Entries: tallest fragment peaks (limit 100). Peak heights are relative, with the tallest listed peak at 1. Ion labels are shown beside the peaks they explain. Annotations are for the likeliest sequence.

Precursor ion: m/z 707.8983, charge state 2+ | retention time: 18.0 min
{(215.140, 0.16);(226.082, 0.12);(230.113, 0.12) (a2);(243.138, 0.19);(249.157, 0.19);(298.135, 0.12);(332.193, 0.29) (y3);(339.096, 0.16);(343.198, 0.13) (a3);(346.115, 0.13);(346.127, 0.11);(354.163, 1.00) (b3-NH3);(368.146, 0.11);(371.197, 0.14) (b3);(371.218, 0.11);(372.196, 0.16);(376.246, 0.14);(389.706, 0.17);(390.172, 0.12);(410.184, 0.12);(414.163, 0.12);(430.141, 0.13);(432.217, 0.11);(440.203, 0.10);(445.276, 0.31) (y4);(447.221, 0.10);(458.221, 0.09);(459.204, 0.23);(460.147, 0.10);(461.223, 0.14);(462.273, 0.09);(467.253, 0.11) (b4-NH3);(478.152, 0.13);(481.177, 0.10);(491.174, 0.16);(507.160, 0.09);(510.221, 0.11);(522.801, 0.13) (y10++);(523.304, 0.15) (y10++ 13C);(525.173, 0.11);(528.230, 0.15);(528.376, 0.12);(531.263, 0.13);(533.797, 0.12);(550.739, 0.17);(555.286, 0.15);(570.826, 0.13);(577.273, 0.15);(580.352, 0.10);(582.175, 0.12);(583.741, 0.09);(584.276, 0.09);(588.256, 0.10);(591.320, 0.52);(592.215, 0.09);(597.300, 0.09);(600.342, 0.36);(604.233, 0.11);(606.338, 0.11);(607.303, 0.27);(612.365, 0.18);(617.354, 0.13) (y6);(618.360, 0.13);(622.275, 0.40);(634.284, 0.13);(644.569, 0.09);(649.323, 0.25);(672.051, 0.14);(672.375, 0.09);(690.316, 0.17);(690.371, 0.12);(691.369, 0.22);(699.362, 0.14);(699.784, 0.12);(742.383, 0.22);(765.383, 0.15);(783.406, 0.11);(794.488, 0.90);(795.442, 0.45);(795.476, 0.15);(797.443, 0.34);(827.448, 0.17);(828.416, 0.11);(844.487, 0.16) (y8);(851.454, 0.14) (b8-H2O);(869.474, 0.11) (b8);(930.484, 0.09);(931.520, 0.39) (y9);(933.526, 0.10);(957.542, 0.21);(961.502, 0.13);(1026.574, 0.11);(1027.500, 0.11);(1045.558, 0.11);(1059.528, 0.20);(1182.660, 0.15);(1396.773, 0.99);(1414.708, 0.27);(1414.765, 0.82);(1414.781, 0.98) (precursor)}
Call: QEILSNLATIGQK
Probability: 99%
Modifications: none; Formula: C61H107N17O21; Theoretical neutral mass: 1413.7827 Da; Precursor error: -0.5 ppm; Cleavages seen: 7 of 12; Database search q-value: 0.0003; Protein match: Maintenance of telomere capping protein 5 (MTC5, Q03897); Protein positions: 508-520; Organism: Saccharomyces cerevisiae; Order not shown by the fragments: Q1-I3, N6-L7, G11-K13

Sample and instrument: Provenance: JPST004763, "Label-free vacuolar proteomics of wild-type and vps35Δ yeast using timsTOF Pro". Organism of origin: Saccharomyces cerevisiae. Isolated vacuoles digested with the iST kit; label-free DDA-PASEF on a timsTOF Pro; searched against UniProt yeast with PEAKS Studio X at 1% FDR. Digestion enzyme: trypsin. Note that the instrument was timsTOF Pro.